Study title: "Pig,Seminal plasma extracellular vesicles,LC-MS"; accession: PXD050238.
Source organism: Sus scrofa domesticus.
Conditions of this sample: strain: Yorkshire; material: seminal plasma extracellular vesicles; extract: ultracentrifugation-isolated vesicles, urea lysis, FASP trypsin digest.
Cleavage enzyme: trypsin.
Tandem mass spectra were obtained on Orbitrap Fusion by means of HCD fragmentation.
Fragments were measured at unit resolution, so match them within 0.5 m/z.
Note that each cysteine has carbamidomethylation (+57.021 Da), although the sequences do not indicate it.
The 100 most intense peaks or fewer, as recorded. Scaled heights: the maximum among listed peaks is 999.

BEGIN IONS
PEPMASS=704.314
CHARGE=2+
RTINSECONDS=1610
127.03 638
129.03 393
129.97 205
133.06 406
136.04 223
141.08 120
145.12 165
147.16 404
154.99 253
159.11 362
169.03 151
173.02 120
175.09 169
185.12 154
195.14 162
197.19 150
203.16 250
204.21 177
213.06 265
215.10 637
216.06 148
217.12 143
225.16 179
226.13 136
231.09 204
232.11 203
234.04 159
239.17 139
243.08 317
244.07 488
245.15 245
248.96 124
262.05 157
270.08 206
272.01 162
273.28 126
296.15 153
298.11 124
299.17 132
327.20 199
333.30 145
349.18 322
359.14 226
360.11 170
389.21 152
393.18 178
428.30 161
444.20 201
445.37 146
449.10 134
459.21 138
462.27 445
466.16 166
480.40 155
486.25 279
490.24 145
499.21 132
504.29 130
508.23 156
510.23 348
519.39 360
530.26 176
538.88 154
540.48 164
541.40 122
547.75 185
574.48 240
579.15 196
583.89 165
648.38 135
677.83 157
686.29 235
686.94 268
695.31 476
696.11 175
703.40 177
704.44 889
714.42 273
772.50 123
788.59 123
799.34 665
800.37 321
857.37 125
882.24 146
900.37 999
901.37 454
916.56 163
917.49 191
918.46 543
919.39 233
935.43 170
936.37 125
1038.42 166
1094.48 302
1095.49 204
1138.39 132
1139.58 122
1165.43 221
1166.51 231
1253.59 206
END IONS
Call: GPN[Deamidated]GYGFN[Deamidated]LHSDK (99%)
Formula: C62H86N16O22 | Explained intensity: 24% | Neutral mass: 1406.613 Da | Order not fixed by the main ion series: G1-P2, G6-F7, N8-L9
Annotated peaks: 127.03 is a2 | 918.46 is y8 | 695.31 is parent-H2O++ | 462.27 is a5 | 147.16 is y1 | 129.03 is y1-H2O | 349.18 is y3 | 486.25 is y4 | 714.42 is y6 | 154.99 is b2 | 919.39 is y8 13C | 136.04 is imm. Y | 270.08 is b3 | 1253.59 is y11 | 327.20 is b4 | 530.26 is b6-NH3 or b10++ | 262.05 is y2 | 490.24 is b5 | 299.17 is a4